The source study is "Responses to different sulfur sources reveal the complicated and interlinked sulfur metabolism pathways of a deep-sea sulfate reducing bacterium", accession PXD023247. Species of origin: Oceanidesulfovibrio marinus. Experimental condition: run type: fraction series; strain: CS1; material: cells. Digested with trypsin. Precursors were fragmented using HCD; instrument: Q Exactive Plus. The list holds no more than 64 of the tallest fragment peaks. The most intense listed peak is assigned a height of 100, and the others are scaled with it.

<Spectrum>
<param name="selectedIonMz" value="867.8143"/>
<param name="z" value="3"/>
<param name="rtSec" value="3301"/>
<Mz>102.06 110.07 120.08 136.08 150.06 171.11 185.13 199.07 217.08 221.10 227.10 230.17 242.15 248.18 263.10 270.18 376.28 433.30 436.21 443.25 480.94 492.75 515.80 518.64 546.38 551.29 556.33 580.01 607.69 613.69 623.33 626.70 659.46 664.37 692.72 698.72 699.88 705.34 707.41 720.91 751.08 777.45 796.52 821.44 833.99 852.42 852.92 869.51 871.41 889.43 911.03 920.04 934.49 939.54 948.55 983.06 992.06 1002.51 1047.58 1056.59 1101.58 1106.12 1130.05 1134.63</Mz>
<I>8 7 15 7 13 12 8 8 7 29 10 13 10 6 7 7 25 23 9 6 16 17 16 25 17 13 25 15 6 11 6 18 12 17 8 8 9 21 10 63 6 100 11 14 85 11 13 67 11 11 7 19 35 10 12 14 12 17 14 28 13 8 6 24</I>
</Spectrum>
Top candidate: [TMT6plex]-EAEGGK[TMT6plex]PEAILIATGSEVGLAM 99%
PTMs: a TMT 6/10/11-plex tag on the N-terminus and a TMT 6/10/11-plex tag on K6
Molecular formula: C108[13C]8H195N25[15N]2O37S
Calculated monoisotopic mass: 2600.4137 Da
Error: +2.8 ppm
Matched intensity: 56%
Backbone bonds with an ion: 14 of 21
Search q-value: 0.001
Peptide ends: one end was not made by the enzyme
Residues whose order the peaks leave open: E1-K6, P7-A9
Fragment ions:
- imm. E, 102.06
- y1, 150.06
- internal GL, 171.11
- internal AI, 185.13
- internal SE-H2O, 199.07
- internal SE, 217.08
- y2, 221.10
- internal PE, 227.10
- whole tag, 230.17
- internal GLA, 242.15
- internal VGL, 270.18
- b6^2, 515.80
- b9^2, 664.37
- b10^2, 720.91
- b11^2, 777.45
- b12^2, 833.99
- b13^2, 869.51
- b14-H2O^2, 911.03
- b14^2, 920.04
- b15-H2O^2, 939.54
- b15^2, 948.55
- b16-H2O^2, 983.06
- b16^2, 992.06
- b17-H2O^2, 1047.58
- b17^2, 1056.59
- b18^2, 1106.12
- b19^2, 1134.63